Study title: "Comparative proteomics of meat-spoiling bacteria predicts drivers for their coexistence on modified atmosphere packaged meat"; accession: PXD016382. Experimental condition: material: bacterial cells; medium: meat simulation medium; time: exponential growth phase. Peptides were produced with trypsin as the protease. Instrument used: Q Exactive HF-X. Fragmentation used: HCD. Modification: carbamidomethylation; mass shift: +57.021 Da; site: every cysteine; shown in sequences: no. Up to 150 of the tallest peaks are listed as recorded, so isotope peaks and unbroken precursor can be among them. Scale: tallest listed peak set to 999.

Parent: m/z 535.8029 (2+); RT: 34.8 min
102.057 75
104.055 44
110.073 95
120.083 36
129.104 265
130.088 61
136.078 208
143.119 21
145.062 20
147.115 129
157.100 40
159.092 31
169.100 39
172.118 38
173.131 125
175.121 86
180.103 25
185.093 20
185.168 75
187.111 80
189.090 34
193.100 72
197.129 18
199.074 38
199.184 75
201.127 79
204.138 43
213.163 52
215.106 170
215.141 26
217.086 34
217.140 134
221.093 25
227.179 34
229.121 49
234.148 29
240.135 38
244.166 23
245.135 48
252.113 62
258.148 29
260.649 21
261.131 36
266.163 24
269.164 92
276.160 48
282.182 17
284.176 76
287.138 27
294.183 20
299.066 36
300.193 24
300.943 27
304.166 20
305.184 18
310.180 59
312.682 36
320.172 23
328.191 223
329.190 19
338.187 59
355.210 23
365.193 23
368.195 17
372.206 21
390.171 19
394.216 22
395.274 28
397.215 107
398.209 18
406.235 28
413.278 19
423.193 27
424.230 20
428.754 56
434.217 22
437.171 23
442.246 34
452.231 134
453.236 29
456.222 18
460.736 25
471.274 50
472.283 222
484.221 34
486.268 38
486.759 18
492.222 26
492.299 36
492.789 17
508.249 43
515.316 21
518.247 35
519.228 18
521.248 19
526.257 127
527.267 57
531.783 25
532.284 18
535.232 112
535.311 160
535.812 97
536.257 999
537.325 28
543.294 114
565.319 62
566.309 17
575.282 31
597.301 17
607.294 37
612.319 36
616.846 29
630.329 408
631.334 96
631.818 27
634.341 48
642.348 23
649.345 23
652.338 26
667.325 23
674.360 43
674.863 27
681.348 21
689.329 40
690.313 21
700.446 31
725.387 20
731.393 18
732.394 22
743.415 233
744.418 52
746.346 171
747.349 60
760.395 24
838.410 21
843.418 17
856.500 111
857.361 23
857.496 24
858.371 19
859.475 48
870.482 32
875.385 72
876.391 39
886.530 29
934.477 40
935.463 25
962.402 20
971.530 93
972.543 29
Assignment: VDLLSTSAHK (99%)
Modifications: none
Precursor error: +13.5 ppm
Share of listed intensity explained: 29%
Cleavages seen: 9 of 9
Observed mass: 1069.591 Da
Order not fixed by the main ion series: none
Peak assignments: 147.115 = y1, 284.176 = y2, 355.210 = y3, 442.246 = y4, 543.294 = y5, 630.329 = y6, 743.415 = y7, 856.500 = y8, 428.754 = y8(2+), 971.530 = y9, 486.268 = y9(2+), 215.106 = b2, 328.191 = b3, 129.104 = y1-H2O, 130.088 = y1-NH3, 266.163 = y2-H2O, 338.187 = y3-NH3, 612.319 = y6-H2O, 310.180 = b3-H2O, 187.111 = a2, 300.193 = a3, 110.073 = immonium H, 631.334 = y6 13C, 744.418 = y7 13C, 857.496 = y8 13C